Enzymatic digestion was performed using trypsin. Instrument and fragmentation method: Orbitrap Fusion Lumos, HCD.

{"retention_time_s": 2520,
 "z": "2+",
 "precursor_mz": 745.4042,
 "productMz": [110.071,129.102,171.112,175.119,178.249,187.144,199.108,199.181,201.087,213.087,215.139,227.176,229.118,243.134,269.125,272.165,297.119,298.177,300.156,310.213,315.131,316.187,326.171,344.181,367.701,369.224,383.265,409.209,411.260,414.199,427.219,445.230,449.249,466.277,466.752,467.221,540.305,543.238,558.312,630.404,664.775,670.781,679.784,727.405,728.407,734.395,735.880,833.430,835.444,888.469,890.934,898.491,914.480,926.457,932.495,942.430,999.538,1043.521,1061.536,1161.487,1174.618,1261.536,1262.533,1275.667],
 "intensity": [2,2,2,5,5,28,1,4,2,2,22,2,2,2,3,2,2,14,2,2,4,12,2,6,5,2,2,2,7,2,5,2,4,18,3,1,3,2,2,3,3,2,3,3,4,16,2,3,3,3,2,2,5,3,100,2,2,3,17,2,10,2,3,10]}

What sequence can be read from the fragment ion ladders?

Precursor at m/z 745.4042 and 2+, hence neutral mass 1488.794 Da.

y-ion series, C-terminus onward, starting at 19.018 (water plus a proton):
y1 175.119: +156.101 = R
y3 369.224: +194.105 = a mass that would fit P + P
y4 466.277: +97.053 = P
y? 734.395: +268.118 = maybe H + M; order not shown
y? 835.444: +101.049 = T
y? 932.495: +97.051 = P
y? 1061.536: +129.041 = E
y? 1174.618: +113.082 = L/I
y? 1275.667: +101.049 = T
Last y ion to whole peptide (MH+): 214.13 = maybe L/I + T; order not shown

b ions, from the N-terminus, starting at a proton (1.007):
b2 215.139: +214.132 = maybe L/I + T; order not shown
b3 316.187: +101.048 = T
b5 558.312: +242.125 = maybe E + L/I, or K + N; order not shown

These steps get as far as {214.132}TLEPT{268.118}P{194.105}R, leaving the gaps open. Any L could be I.

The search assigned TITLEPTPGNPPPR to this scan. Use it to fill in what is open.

The gap of 214.132 is TI, calculated 214.132.
The gap of 268.118 is PGN, calculated 268.117.
The gap of 194.105 is PP, calculated 194.106.
Whole peptide: calculated 1488.794 Da, measured 1488.794.

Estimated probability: 99%
Ion assignments: 171.11 int PT-CO, 175.12 y1, 187.14 a2, 199.11 int PT, 215.14 b2, 243.13 int LE, 269.13 int PGN, 298.18 b3-H2O, 316.19 b3, 326.17 int TLE-H2O, 344.18 int TLE, 367.70 y7²⁺, 369.22 y3, 411.26 b4-H2O, 449.25 y4-NH3, 466.28 y4, 466.75 y9²⁺, 467.22 int PTPGN, 540.31 b5-H2O, 558.31 b5, 734.40 y7, 835.44 y8, 914.48 y9-H2O, 932.50 y9, 1043.52 y10-H2O, 1061.54 y10, 1174.62 y11, 1275.67 y12